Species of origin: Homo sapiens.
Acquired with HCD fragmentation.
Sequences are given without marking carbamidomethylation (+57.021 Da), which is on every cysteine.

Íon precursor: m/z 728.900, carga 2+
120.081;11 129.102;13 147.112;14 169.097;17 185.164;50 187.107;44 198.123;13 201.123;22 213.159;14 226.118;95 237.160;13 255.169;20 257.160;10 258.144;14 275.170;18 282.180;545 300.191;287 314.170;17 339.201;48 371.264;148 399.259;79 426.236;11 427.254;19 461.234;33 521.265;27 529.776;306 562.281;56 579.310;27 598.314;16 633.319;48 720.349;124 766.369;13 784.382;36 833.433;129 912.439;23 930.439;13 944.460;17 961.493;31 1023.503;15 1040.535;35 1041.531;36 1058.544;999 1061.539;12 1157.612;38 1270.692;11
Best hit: VSLVPQLSATGEQK
P(correct): 99%
Could also be: nothing close
Chemical formula: C63H109N17O22 | Matched intensity: 95% | Source protein: CTP synthase 2 (CTPS2, Q9NRF8) | Protein positions: 180-193 | Precursor neutral mass: 1455.785 Da
What each peak is: y10 1058.54 | b3-H2O 282.18 | y10++ 529.78 | b3 300.19 | a4 371.26 | y8 833.43 | y7 720.35 | int. PQ 226.12 | b4 399.26 | y5 562.28 | int. LV-CO 185.16 | int. PQL 339.20 | y6 633.32 | b2 187.11 | y11 1157.61 | y10-H2O 13C 1041.53 | y10-H2O 1040.54 | y4 461.23 | y9 961.49 | y11++ 579.31 | y10-NH3++ 521.27 | int. SL 201.12 | y2 275.17 | y9-NH3 944.46 | b2-H2O 169.10 | int. PQLSAT 598.31 | y1 147.11 | int. LV 213.16 | y2-NH3 258.14 | int. PQ-CO 198.12 | y1-H2O 129.10 | int. PQLS 426.24 | y12 1270.69 | y2-H2O 257.16